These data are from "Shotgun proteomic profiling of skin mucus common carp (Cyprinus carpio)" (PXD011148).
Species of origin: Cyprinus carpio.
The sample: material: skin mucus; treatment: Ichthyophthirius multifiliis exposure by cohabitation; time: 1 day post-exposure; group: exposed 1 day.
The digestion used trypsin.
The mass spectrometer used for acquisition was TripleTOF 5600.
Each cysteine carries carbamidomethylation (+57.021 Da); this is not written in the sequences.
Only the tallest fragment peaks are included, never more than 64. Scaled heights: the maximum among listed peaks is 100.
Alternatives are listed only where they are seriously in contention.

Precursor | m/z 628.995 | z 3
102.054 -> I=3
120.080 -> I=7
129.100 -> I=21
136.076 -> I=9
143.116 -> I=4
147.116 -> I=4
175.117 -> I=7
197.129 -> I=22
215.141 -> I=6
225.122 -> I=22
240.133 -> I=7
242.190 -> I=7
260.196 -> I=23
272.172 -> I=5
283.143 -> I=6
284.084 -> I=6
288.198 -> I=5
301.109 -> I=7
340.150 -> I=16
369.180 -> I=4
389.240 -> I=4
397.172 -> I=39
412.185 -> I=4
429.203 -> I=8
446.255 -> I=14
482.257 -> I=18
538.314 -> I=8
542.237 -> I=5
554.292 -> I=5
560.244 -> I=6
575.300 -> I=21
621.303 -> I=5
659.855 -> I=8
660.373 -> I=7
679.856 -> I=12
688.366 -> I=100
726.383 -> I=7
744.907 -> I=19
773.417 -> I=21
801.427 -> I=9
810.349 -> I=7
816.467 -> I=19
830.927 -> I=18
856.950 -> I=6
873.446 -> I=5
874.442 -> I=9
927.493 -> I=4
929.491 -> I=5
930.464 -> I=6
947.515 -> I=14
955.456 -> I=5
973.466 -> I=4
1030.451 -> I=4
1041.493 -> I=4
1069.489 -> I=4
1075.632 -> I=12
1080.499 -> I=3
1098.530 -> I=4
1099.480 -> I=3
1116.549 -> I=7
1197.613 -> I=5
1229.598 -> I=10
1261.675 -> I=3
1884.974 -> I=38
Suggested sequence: [Gln->pyro-Glu]-QLDGLGNEKMKLEGELK [99%]
Mods: cyclisation to pyroglutamate on the N-terminus; Calculated monoisotopic mass: 1883.9663 Da; Bonds covered: 14 of 16
Peak annotations: y12²⁺ 688.366; b4 397.172; precursor 1884.974; y2 260.196; a2 197.129; b2 225.122; y1-H2O 129.100; y14²⁺ 773.417; y5 575.300; y7 816.467; y13²⁺ 744.907; y15²⁺ 830.927; b3 340.150; y4 446.255; y8 947.515; y9 1075.632; y12-NH3²⁺ 679.856; y9²⁺ 538.314; y11²⁺ 659.855; b8 810.349; y15³⁺ 554.292; b11 1197.613; y1 147.116; y3 389.240; b10 1069.489; imm. E 102.054